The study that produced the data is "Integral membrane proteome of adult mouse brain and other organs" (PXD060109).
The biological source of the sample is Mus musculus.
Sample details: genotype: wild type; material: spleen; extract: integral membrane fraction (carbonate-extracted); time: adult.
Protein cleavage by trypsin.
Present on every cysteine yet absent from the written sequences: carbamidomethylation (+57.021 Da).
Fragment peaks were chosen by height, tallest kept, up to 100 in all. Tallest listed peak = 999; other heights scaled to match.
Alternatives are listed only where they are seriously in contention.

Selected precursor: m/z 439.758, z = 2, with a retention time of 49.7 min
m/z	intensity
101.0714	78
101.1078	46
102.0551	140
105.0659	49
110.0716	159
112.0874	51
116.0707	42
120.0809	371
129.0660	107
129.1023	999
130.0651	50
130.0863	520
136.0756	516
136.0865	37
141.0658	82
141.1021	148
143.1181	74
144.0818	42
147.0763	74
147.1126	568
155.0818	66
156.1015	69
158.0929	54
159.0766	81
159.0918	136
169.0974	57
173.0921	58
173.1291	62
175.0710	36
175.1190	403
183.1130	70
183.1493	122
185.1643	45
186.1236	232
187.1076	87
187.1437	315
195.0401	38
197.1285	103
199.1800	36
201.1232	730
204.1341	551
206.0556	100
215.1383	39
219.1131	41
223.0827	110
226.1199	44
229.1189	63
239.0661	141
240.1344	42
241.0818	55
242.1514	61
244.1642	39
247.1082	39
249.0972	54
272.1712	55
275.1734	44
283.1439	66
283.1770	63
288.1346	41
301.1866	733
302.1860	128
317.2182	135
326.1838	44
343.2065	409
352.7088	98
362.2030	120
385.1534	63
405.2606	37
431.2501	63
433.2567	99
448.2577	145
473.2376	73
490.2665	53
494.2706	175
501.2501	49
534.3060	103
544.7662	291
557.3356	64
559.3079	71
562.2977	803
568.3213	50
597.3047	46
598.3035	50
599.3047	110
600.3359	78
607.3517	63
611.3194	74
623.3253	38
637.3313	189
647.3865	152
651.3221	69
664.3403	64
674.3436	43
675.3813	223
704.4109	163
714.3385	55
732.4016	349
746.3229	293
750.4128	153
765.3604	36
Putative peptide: RYLELGK - fair, 75%
Measured neutral mass: 877.501 Da
Ions assigned: 101.1078: imm K, 102.0551: imm E, 112.0874: imm R-NH3, 129.1023: y1-H2O, 130.0863: y1-NH3, 136.0756: imm Y, 147.1126: y1, 186.1236: y2-H2O, 187.1076: y2-NH3, 204.1341: y2, 317.2182: y3, 405.2606: a3, 433.2567: b3, 534.3060: a4, 562.2977: b4, 647.3865: a5, 675.3813: b5, 704.4109: a6, 732.4016: b6